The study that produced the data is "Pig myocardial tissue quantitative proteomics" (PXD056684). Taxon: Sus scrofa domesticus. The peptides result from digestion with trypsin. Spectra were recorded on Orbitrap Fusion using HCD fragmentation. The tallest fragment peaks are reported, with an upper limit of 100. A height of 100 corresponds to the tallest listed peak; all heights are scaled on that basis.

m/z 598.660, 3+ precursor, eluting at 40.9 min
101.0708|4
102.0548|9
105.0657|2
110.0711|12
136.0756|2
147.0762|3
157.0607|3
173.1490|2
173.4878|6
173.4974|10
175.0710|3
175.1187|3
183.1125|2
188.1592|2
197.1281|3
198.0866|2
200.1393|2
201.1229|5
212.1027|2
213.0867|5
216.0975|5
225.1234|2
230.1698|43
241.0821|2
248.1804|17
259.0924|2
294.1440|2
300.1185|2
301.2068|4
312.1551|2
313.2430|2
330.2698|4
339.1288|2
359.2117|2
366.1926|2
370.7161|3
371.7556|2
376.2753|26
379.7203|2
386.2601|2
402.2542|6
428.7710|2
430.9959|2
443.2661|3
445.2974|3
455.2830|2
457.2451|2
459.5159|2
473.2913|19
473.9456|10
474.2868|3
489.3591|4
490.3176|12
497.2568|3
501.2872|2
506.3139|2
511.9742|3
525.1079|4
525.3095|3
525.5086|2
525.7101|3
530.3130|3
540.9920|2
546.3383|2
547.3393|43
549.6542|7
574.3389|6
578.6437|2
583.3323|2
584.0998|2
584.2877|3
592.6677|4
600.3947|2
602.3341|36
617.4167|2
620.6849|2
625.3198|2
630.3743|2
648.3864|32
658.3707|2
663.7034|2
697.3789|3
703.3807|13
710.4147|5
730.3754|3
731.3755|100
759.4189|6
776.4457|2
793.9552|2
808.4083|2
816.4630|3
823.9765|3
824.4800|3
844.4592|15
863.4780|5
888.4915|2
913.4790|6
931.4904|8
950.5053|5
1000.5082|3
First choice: [TMT6plex]-ATAEEISSQTGNK[TMT6plex] (confidence 99%)
PTMs: a TMT 6/10/11-plex tag on the N-terminus and a TMT 6/10/11-plex tag on K13; Explained intensity: 69%; Bonds covered: 12 of 12; Observed mass: 1792.958 Da
Assigned peaks: 101.0708 (imm. Q); 102.0548 (imm. E); 147.0762 (int SS-CO); 157.0607 (int SS-H2O); 175.0710 (int SS); 183.1125 (int IS-H2O); 198.0866 (int SQ-H2O); 201.1229 (int IS); 216.0975 (int SQ); 230.1698 (intact tag); 241.0821 (int EE-H2O); 259.0924 (int EE); 301.2068 (b1); 376.2753 (y1); 379.7203 (y5-H2O^2); 402.2542 (b2); 445.2974 (a3); 455.2830 (b3-H2O); 473.2913 (b3); 490.3176 (y2); 530.3130 (y3-NH3); 547.3393 (y3); 574.3389 (a4); 602.3341 (b4); 630.3743 (y4-H2O); 648.3864 (y4); 703.3807 (a5); 731.3755 (b5); 759.4189 (y5-NH3); 776.4457 (y5); 816.4630 (a6); 844.4592 (b6); 863.4780 (y6); 913.4790 (b7-H2O); 931.4904 (b7); 950.5053 (y7); 1000.5082 (b8-H2O)